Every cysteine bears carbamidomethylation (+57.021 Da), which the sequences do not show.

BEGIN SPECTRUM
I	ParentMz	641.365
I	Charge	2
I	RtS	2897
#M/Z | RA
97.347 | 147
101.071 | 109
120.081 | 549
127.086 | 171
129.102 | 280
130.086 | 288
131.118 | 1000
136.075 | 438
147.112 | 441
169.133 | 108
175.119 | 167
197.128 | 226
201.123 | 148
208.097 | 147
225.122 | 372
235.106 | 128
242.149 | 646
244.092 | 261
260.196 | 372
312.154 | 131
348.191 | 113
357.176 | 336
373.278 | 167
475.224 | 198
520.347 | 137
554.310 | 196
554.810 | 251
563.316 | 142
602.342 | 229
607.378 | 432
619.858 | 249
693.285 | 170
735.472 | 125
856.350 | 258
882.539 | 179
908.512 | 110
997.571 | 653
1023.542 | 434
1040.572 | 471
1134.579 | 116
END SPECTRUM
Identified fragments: {"147.112": "y(1) +K", "260.196": "y(2) +L", "373.278": "y(3) +L", "520.347": "y(4) +F", "607.378": "y(5) +S", "1040.572": "y(8) +DFK[Carbamyl]", "242.149": "b(2) +LQ", "357.176": "b(3) +D", "129.102": "y(1)-18", "130.086": "y(1)-17", "908.512": "y(7)-17", "1023.542": "y(8)-17", "225.122": "b(2)-17", "235.106": "int(SF)", "244.092": "int(QD)", "348.191": "int(SFL)", "101.071": "imm. Q", "120.081": "imm. F"}
Proposed sequence: LQDFK[Carbamyl]SFLLK (leaning)
Precursor neutral mass: 1280.715 Da

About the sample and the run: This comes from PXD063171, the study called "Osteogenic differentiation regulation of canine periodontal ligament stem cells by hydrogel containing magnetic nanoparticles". The sample material stems from Canis lupus lupus. The study tests whether an injectable silk fibroin hydrogel containing magnetic nanohydroxyapatite and/or osteogenic growth peptide promotes osteogenic differentiation of canine periodontal ligament stem cells. Proteomics of cells cultured with the different hydrogel formulations was used to identify the signalling pathways involved. Sample conditions: material: periodontal ligament stem cells. Proteolysis was carried out with trypsin. Run on Q Exactive.